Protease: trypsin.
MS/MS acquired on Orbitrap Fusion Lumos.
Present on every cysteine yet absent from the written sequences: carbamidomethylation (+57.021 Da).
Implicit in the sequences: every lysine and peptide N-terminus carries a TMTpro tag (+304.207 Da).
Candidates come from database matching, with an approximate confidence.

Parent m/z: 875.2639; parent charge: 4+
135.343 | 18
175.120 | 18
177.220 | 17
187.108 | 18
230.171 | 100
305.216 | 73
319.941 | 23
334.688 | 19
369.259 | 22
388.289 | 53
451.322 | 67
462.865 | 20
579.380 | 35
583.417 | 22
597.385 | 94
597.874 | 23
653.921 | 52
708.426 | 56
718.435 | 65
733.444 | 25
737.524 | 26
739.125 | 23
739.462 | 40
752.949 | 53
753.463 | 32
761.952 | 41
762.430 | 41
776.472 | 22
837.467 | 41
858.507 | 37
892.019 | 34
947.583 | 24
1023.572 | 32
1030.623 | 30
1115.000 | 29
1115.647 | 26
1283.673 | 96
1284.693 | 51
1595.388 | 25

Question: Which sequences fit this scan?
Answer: KLVEDLESFLKPYSVEEQK
Chance of being right: 99%

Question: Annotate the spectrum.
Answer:
y1: 451.322
y2: 579.380
y3: 708.426
y4: 837.467
y6: 1023.572
y8: 1283.673
y9++: 858.507
b1: 737.524
b1++: 369.259
b6++: 653.921
b7++: 718.435
b8++: 761.952
b10++: 892.019
b11+++: 739.125
b8-H2O++: 752.949
SV internal: 187.108
tag ion: 305.216
b11+++ iso1: 739.462

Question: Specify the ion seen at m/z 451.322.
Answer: m/z 451.322: y1, the last residue (K), charge 1+.

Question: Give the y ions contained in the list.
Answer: y1, y2, y3, y4, y6, y8 and y9.

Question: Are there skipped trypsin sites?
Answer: 1 found, after K1.